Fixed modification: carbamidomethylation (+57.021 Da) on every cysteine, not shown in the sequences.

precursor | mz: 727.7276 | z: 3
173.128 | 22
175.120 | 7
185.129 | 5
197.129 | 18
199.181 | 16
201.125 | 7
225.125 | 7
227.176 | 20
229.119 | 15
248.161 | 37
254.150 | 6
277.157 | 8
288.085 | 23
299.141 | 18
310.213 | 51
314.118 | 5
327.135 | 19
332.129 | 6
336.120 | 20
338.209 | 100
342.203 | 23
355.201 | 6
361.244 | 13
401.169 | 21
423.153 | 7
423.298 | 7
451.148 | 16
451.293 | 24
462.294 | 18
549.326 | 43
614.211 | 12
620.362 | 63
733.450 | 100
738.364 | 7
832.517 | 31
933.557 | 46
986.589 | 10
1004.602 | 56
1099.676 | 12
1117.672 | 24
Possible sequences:
  (pyro)-QLILDGDYYLATVLASTLTK - 0.99
Elemental formula: C101H161N21O32 | Explained intensity: 92% | Bond coverage: 13 of 19 | Protein match: Coatomer subunit beta (SMACR_07343, A0A8S8ZH61) | Protein positions: 555-574 | Organism: Sordaria macrospora | Precursor neutral mass: 2180.161 Da
Annotated peaks:
248.161 → y2
361.244 → y3
462.294 → y4
549.326 → y5
620.362 → y6
733.450 → y7
832.517 → y8
933.557 → y9
1004.602 → y10
225.125 → b2
338.209 → b3
451.293 → b4
738.364 → b7
986.589 → y10-H2O
1099.676 → y11-H2O
197.129 → a2
310.213 → a3
423.298 → a4
173.128 → int. TV-CO
185.129 → int. LA
199.181 → int. LI-CO
201.125 → int. TV
227.176 → int. LI
229.119 → int. LD
277.157 → int. YL
288.085 → int. DGD
299.141 → int. YY-CO
327.135 → int. YY
336.120 → int. GDY
342.203 → int. ILD
401.169 → int. LDGD
451.148 → int. DGDY

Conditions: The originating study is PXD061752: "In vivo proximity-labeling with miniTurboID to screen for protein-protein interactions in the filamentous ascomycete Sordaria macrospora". Sampled organism(s): Sordaria macrospora. For digestion, trypsin was used. Acquired on Q Exactive HF. Fragment m/z values are singly charged equivalents where a charge could be assigned, and as recorded otherwise.